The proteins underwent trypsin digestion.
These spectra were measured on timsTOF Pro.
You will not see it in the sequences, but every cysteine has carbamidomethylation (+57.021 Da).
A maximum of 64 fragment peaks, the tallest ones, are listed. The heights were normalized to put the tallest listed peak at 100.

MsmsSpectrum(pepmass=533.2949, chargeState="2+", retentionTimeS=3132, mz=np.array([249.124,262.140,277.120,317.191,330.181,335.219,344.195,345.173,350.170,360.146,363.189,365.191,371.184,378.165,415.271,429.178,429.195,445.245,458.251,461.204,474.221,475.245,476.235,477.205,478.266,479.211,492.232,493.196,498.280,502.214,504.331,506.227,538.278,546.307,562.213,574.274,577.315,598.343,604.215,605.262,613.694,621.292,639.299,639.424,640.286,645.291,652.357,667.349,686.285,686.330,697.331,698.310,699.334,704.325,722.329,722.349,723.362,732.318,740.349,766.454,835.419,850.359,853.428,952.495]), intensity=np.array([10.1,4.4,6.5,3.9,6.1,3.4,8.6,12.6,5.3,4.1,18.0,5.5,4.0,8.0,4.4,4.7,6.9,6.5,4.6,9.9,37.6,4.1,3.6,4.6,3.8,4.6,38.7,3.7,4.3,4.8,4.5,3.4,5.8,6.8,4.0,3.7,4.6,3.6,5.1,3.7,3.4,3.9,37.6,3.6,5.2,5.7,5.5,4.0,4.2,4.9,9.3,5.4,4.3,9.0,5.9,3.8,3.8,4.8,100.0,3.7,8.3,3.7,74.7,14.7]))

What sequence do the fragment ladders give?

The precursor ion (m/z 533.2949, charge 2+) has a neutral mass of 1064.575 Da.

y series read C-terminus first; origin at water plus a proton (19.018):
y2 262.140: +243.122 = a gap that may be D + K, or R + S (this step gives no order)
y3 363.189: +101.049 = T
y4 492.232: +129.043 = E
y5 639.299: +147.067 = F
y6 740.349: +101.050 = T
y7 853.428: +113.079 = L/I
y8 952.495: +99.067 = V
Final y -> MH+: 113.09 = L/I

Reading, N- to C-terminus: LVLTFET(243.122 Da) (unresolved stretches are given as masses). L = Leu or Ile.

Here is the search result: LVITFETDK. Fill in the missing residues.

DK weighs 243.122, for the gap of 243.122.
Calculated mass 1064.575 Da; observed 1064.575 Da.

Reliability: 0.99
Peaks accounted for: {"y2": 262.140, "y3": 363.189, "y4": 492.232, "y5": 639.299, "y6": 740.349, "y7": 853.428, "y8": 952.495, "y3-18": 345.173, "y4-18": 474.221, "y5-18": 621.292, "y6-18": 722.329, "y7-18": 835.419, "int TF": 249.124, "int FE": 277.120, "int TFE": 378.165, "int TFET": 479.211, "int FETD": 493.196}